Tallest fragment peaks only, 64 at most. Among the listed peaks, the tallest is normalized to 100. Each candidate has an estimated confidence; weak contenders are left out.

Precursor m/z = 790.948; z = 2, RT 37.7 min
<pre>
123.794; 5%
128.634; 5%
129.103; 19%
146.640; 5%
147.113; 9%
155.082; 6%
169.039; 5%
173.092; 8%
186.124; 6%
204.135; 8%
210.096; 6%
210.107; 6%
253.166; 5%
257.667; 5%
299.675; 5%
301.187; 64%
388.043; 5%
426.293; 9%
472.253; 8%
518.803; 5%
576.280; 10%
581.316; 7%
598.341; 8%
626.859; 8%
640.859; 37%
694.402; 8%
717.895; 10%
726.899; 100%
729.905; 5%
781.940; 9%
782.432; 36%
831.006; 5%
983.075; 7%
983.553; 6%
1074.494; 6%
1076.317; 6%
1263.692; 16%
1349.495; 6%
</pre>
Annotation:
147.113,y1
204.135,y2
301.187,y3
472.253,y5
983.553,y10
426.293,b3
598.341,b5
640.859,b12(2+)
717.895,b14(2+)
129.103,y1-18
186.124,y2-18
253.166,b2-17
581.316,b5-17
694.402,b6-17
1263.692,b12-17
781.940,prec-18(2+)
782.432,prec-17(2+)
155.082,int(PG)
Ranking:
* LRRGDIIGVEGNPGK (prob. 90%)
PTMs: none | Matched intensity: 56% | Cleavages seen: 6 of 14 | Source protein: Lysine--tRNA ligase (Kars1, Q99MN1) | Residues: 174-188 | Organism: Mus musculus | Precursor neutral mass: 1579.881 Da | Order taken from the database: L1-R3, G4-D5, I6-E10, G11-N12

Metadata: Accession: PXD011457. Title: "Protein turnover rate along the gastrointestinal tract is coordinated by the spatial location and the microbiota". The sample is from Mus musculus. Conditions of this sample: fraction: SAX fraction pH 11. The digesting enzyme was trypsin. Dissociation method: HCD.